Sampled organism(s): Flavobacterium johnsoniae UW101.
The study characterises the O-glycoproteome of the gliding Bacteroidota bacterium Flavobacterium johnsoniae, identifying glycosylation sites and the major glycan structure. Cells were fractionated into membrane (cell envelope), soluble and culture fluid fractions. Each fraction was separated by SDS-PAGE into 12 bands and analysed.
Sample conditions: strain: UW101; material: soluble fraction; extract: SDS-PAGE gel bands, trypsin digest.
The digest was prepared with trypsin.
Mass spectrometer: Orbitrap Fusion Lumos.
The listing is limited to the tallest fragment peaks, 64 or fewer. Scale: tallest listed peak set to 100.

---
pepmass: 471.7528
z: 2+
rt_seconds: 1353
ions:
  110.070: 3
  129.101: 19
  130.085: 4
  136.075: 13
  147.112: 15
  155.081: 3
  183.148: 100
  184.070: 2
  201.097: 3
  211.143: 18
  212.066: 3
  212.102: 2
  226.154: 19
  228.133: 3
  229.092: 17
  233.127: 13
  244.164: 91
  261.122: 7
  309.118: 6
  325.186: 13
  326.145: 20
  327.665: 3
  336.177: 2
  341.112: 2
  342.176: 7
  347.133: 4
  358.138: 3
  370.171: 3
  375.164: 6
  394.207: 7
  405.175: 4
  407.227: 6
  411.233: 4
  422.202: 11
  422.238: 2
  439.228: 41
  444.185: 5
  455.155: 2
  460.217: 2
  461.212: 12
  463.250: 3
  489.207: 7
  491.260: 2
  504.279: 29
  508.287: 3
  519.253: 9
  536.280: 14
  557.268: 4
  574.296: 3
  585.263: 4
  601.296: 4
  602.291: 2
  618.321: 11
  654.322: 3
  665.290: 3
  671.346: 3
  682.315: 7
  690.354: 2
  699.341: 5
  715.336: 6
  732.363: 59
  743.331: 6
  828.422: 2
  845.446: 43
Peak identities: 147.112 [y(1) +K] | 244.164 [y(2) +P] | 407.227 [y(3) +Y] | 504.279 [y(4) +P] | 618.321 [y(5) +N] | 732.363 [y(6) +N] | 845.446 [y(7) +I] | 211.143 [b(2) +PI] | 325.186 [b(3) +N] | 439.228 [b(4) +N] | 536.280 [b(5) +P] | 699.341 [b(6) +Y] | 129.101 [y(1)-H2O] | 130.085 [y(1)-NH3] | 226.154 [y(2)-H2O] | 601.296 [y(5)-NH3] | 715.336 [y(6)-NH3] | 828.422 [y(7)-NH3] | 422.202 [b(4)-NH3] | 519.253 [b(5)-NH3] | 682.315 [b(6)-NH3] | 183.148 [a(2)] | 411.233 [a(4)] | 508.287 [a(5)] | 671.346 [a(6)] | 201.097 [int. NN-CO] | 212.102 [int. NP] | 228.133 [int. IN] | 229.092 [int. NN] | 233.127 [int. PY-CO] | 261.122 [int. PY] | 326.145 [int. NNP] | 342.176 [int. INN] | 375.164 [int. NPY] | 489.207 [int. NNPY] | 136.075 [imm. Y]
Shortlist:
- PINNPYPK [near certain, 99%]
Mods: none
Elemental formula: C44H67N11O12
Precursor error: -6.4 ppm
Intensity explained: 86%
Protein: DUF4254 domain-containing protein (Fjoh_1045, A5FL35)
Protein positions: 26-33
Species: Flavobacterium johnsoniae
Specificity: one end was not made by the enzyme
Order not fixed by the main ion series: none